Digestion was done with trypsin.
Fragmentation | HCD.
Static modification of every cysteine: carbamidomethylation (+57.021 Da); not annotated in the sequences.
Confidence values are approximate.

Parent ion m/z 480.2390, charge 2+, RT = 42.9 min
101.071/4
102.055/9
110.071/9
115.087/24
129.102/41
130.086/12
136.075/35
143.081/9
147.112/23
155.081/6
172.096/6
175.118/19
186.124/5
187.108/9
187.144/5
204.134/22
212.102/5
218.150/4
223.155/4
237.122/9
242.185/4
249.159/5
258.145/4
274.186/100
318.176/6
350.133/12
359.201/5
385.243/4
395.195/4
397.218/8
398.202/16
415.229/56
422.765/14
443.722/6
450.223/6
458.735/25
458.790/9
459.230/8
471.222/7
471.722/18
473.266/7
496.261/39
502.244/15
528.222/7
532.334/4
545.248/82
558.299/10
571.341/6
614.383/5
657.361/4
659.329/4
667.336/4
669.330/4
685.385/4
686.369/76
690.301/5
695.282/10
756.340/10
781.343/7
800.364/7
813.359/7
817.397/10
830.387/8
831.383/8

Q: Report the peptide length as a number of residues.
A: It has 8 residues.

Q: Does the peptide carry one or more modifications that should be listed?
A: Yes. Reportable: carbamylation on the N-terminus.

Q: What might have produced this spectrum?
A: (carb)-VMRDPNGK
How sure: secure

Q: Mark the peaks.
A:
mz,ion
147.112,y1+ +K
204.134,y2+ +G
318.176,y3+ +N
415.229,y4+ +P
817.397,y7+ +MRD
143.081,b1+ +(carb)-V
545.248,b4+ +MRD
756.340,b6+ +PN
813.359,b7+ +G
129.102,y1-H2O+
130.086,y1-NH3+
186.124,y2-H2O+
187.108,y2-NH3+
397.218,y4-H2O+
398.202,y4-NH3+
669.330,y6-NH3+
800.364,y7-NH3+
528.222,b4-NH3+
115.087,a1+
471.722,prec-NH3++
212.102,PN internal

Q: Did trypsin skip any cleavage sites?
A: 1 in total, after R3.

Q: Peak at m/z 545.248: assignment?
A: mz=545.248; ion=b4+; description=the first 4 residues (VMRD), charge 1+